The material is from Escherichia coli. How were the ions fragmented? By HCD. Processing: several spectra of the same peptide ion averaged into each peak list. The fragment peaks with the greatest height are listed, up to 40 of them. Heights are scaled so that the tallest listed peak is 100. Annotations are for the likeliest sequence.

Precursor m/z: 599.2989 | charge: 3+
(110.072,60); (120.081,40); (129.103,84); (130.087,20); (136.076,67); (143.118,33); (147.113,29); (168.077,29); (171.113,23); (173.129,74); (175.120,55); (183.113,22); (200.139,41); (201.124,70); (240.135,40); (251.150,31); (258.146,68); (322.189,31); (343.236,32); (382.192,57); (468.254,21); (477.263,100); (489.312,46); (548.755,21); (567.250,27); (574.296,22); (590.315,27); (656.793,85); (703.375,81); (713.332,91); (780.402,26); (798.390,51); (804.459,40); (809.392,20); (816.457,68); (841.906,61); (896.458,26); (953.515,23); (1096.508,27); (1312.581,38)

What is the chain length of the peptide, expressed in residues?
Number of residues: 16.

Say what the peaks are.
175.120 → y1+
322.189 → y2+
780.402 → y6+
1096.508 → y9+
548.755 → y9++
1312.581 → y11+
656.793 → y11++
713.332 → y12++
798.390 → y14++
841.906 → y15++
201.124 → b2+
258.146 → b3+
382.192 → y6-NH3++
183.113 → b2-H2O+
240.135 → b3-H2O+
173.129 → a2+
143.118 → int GI-CO
171.113 → int GI
120.081 → imm. F

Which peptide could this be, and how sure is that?
ISGIISENSDSKNEFR
Est. probability: 99%

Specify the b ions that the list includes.
b2 and b3.

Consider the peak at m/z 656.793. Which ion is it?
That's y11++ at m/z 656.793, in other words the last 11 residues (SENSDSKNEFR), charge 2+.

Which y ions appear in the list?
y1, y2, y6, y9, y11, y12, y14 and y15.